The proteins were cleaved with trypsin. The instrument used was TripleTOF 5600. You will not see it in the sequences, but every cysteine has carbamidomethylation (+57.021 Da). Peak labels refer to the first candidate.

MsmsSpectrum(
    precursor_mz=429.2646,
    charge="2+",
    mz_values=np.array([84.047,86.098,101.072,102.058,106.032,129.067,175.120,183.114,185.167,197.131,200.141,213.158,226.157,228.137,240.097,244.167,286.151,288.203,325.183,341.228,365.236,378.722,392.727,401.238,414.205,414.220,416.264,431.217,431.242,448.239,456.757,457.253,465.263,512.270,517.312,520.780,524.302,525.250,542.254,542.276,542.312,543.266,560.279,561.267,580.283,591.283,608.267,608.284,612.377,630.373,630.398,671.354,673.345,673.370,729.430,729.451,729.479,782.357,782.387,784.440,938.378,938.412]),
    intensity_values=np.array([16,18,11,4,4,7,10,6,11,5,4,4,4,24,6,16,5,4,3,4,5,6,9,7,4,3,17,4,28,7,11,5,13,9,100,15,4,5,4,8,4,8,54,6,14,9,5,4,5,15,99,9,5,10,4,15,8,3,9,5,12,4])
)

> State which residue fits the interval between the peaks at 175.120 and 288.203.
The separation is 113.083, consistent with leucine or isoleucine (L/I) at residue mass 113.084.

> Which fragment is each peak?
imm. L/I 86.098, a2 101.072, b2 129.067, y1 175.120, a3 200.141, b3 228.137, y2 288.203, y6^2+ 365.236, y3 416.264, y4 517.312, y5-H2O 612.377, y5 630.398

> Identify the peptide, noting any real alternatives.
* GAVITQIR (99%)

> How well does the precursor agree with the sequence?
Expected m/z 429.2638; deviation +1.9 ppm.

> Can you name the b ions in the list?
b2 and b3.

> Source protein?
Vigilin (HDLBP, Q00341), residues 1072 to 1079.

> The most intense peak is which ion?
m/z 517.312, ion y4, the last 4 residues (TQIR), charge 1+.